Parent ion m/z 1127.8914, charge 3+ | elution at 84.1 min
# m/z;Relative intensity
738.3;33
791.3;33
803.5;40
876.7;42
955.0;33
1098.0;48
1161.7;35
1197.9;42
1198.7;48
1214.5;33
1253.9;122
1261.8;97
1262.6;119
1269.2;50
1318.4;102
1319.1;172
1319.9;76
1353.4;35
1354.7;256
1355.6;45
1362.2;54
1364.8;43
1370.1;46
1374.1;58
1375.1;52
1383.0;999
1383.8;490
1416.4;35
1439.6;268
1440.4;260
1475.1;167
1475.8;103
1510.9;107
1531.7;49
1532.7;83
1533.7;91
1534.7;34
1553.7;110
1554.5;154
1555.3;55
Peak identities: y14+ at 1532.7; y20++ at 1098.0; y23++ at 1262.6; y24++ at 1319.1; y26++ at 1383.0; y27++ at 1439.6; y28++ at 1475.1; y30++ at 1553.7; y14+ isotope at 1533.7
Shortlist: {"FQSAAIGALQEASEAYLVGLFEDTN[+0.9840]LCAIHAK": "fair, 65%", "FQSAAIGALQ[+0.9840]EASEAYLVGLFEDTNLCAIHAK": "speculative, 5%"}
Observed mass: 3380.652 Da

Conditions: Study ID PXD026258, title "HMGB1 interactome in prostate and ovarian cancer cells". Source species: Homo sapiens. Experimental condition: material: cancer cells. Proteolytic enzyme: trypsin. Which instrument and fragmentation? LTQ Orbitrap Velos and CID. Expect fragment mass errors of up to 0.5 m/z.